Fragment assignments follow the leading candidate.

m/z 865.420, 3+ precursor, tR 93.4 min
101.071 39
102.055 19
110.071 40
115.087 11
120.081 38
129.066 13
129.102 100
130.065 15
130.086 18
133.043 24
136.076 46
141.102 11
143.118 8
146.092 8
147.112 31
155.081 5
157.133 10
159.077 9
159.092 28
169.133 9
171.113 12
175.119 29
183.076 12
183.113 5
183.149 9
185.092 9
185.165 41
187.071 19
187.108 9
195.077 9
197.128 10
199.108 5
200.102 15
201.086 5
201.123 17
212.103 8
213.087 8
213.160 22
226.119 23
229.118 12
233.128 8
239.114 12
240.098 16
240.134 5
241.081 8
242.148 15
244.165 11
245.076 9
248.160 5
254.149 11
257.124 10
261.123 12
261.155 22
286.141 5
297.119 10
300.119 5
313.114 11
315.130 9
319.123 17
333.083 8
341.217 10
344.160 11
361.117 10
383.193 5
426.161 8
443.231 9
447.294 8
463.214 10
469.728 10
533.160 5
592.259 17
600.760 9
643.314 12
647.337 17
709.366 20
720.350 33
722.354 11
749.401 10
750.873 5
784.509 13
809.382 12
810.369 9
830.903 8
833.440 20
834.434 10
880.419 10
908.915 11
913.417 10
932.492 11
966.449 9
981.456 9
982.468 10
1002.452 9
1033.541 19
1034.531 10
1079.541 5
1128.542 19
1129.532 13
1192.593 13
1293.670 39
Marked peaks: imm(Q) = 101.071, imm(E) = 102.055, y1-H2O = 129.102, y1-NH3 = 130.086, imm(C(cam)) = 133.043, imm(Y) = 136.076, y1 = 147.112, a2 = 185.165, y2-NH3 = 187.108, b2 = 213.160, y3 = 261.155, int IGD = 286.141, int QGE-H2O = 297.119, int QGE = 315.130, int GDC(cam) = 333.083, b3 = 341.217, int C(cam)AE = 361.117, y5 = 463.214, y6 = 592.259, y12(2+) = 647.337, y7 = 720.350, y8 = 833.440, y17(2+) = 913.417, y9 = 932.492, y10 = 1033.541, y12 = 1293.670
Call: VLQQGEIGDC(cam)AEPYTVIKESDGGK via the M+1 peak
Confidence: probable
PTMs: carbamidomethylation on C10
From protein: Dedicator of cytokinesis protein 8 (DOCK8, Q8NF50)
Location: 352-375
Neutral mass: 2593.238 Da (M+1 peak)

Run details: The origin of the sample is Homo sapiens. Sample details: material: peripheral blood mononuclear cells; treatment: inflammatory stimulation; extract: nuclear proteins; method: Q Exactive LC-MS/MS. For digestion, trypsin was used. Fragmentation used: HCD.